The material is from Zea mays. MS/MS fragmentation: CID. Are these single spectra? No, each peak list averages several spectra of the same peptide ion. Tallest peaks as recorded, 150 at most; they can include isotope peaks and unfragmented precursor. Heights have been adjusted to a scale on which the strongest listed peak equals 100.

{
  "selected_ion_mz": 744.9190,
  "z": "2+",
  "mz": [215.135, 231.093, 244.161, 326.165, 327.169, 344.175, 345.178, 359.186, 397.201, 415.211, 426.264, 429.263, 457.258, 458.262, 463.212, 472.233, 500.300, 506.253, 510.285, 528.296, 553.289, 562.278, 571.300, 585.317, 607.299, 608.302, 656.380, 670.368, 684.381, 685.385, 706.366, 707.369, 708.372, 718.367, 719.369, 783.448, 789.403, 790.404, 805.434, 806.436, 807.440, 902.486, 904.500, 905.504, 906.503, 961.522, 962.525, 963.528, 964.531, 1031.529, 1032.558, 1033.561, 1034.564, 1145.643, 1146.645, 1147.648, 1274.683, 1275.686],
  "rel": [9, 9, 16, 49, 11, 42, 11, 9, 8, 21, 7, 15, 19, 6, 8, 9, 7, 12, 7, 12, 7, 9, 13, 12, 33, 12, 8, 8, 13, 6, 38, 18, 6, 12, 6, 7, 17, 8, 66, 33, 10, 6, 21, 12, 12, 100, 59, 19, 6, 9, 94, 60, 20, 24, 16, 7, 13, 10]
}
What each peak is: y2 +PK (244.161) | y3 +D (359.186) | y4 +F (506.253) | y5 +T (607.299) | y6 +V (706.366) | y7 +V (805.434) | y8 +V (904.500) | y9 +G (961.522) | y10 +A (1032.558) | y11 +I (1145.643) | y12 +E (1274.683) | b2 +IT (215.135) | b3 +E (344.175) | b4 +I (457.258) | b5 +A (528.296) | b6 +G (585.317) | b7 +V (684.381) | b8 +V (783.448) | b3-H2O (326.165) | b5-H2O (510.285) | a4 (429.263) | a5 (500.300) | a7 (656.380) | internal TE (231.093) | internal TEIA (415.211) | internal VTFD (463.212) | b3-H2O isotope (327.169) | b3 isotope (345.178) | b4 isotope (458.262) | y5 isotope (608.302) | b7 isotope (685.385) | y6 isotope (707.369) | y6 2nd isotope (708.372) | y7 isotope (806.436) | y7 2nd isotope (807.440) | y8 isotope (905.504) | y8 2nd isotope (906.503) | y9 isotope (962.525) | y9 2nd isotope (963.528) | y9 3rd isotope (964.531) | y10 isotope (1033.561) | y10 2nd isotope (1034.564) | y11 isotope (1146.645) | y11 2nd isotope (1147.648) | y12 isotope (1275.686)
Peptide call: ITEIAGVVVTFDPK, probability 99%
PTMs: none; Calculated mass: 1487.8235 Da; Explained intensity: 89%; Order not fixed by the main ion series: I1-T2, P13-K14